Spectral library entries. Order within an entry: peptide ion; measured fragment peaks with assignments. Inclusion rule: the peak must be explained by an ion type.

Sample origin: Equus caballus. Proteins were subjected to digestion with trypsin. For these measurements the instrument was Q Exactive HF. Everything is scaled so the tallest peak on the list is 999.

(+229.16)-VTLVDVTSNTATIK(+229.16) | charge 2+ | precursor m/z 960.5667
215.139|30 internal TL
230.170|999 cleaved tag
301.243|257 a1
329.238|388 b1
376.275|592 y1
402.291|33 a2
412.275|28 b2-H2O
429.234|26 internal TLVD
430.286|365 b2
489.359|182 y2
515.375|93 a3
525.359|62 b3-H2O
543.370|345 b3
590.407|217 y3
614.443|39 a4
642.438|234 b4
661.444|126 y4
757.465|585 b5
762.490|92 y5
856.533|177 b6
876.534|67 y6
951.568|92 p-H2O²⁺
957.581|112 b7
963.566|134 y7
1044.613|36 b8
1064.613|195 y8
1158.657|58 b9
1163.682|161 y9
1259.706|53 b10
1278.709|195 y10
1330.740|51 b11
1377.779|113 y11
1413.778|37 b12-H2O
1431.787|47 b12
1490.862|56 y12
1526.862|30 b13-H2O
1544.870|26 b13
1591.910|112 y13
Conf.: 99%

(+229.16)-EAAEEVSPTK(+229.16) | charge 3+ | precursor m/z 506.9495
230.170|418 cleaved tag
287.692|280 y3²⁺
331.219|73 a1
359.213|278 b1
376.276|430 y1
430.250|160 b2
477.323|583 y2
501.287|386 b3
574.376|612 y3
602.335|111 a4
630.330|575 b4
661.408|274 y4
731.378|232 a5
759.372|999 b5
858.441|95 b6
Conf.: 99%

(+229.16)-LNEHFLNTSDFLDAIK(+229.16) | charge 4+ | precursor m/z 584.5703
110.072|114 H immonium
120.081|746 F immonium
159.076|57 internal DA-CO
187.071|31 internal DA
216.098|48 internal NT
228.134|25 internal LN
229.118|51 internal LD
230.170|147 cleaved tag
233.165|65 internal FL-CO
245.183|24 y2²⁺
261.160|30 internal FL
343.254|20 b1
359.249|17 y1-NH3
362.203|437 b4²⁺
376.186|20 internal DFL
376.275|999 y1
418.156|38 internal NTSD
435.737|372 b5²⁺
457.296|31 b2
489.359|433 y2
492.279|158 b6²⁺
540.294|18 b7-H2O²⁺
549.301|238 b7²⁺
560.397|245 y3
586.340|199 b3
590.818|82 b8-H2O²⁺
599.825|67 b8²⁺
634.335|35 b9-H2O²⁺
643.340|21 b9²⁺
657.413|16 y4-H2O
675.423|300 y4
691.848|123 b10-H2O²⁺
692.343|145 b10-NH3²⁺
695.403|50 a4
700.854|524 b10²⁺
723.398|301 b4
774.388|43 b11²⁺
788.506|21 y5
842.471|41 a5
870.467|148 b5
983.551|85 b6
1097.592|28 b7
Conf.: 99%

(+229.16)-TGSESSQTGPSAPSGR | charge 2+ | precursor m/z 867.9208
112.087|87 R-NH3 immonium
157.097|127 internal PS-CO
158.092|119 y1-NH3
175.119|332 y1
185.092|155 internal PS
230.170|999 cleaved tag
232.140|80 y2
303.223|279 a1
331.217|428 b1
388.239|164 b2
399.198|598 y4-NH3
416.224|598 y4
447.275|121 a3
470.235|100 y5-NH3
475.271|202 b3
487.262|239 y5
576.319|198 a4
604.313|415 b4
663.350|85 a5
671.346|205 y7
691.346|330 b5
711.342|85 y8-NH3
728.367|395 y8
750.382|88 a6
778.377|206 b6
829.416|259 y9
858.920|477 p-H2O²⁺
859.421|697 p-H2O²⁺ 13C
878.443|123 a7
888.426|85 b7-H2O
906.436|489 b7
957.474|115 y10
1007.483|395 b8
1044.506|215 y11
1064.505|398 b9
1131.539|352 y12
1220.595|87 a11
1248.588|237 b11
1260.582|111 y13
1291.636|125 a12
1301.621|118 b12-H2O
1319.626|250 b12
1404.634|456 y15
Conf.: 99%

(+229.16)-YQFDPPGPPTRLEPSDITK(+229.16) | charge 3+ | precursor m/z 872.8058
120.081|76 F immonium
136.076|26 Y immonium
230.170|670 cleaved tag
358.265|40 y1-H2O
365.238|62 a1
376.275|269 y1
393.233|129 b1
477.322|68 y2
493.296|29 a2
521.292|115 b2
590.407|145 y3
668.359|55 b3
783.387|999 b4
791.952|27 y12²⁺
820.464|33 y13²⁺
868.991|63 y14²⁺
889.519|102 y6
908.510|55 y15-H2O²⁺
909.008|113 y15-NH3²⁺
917.517|915 y15²⁺
1018.566|25 y7
1034.512|26 b7
Conf.: 98%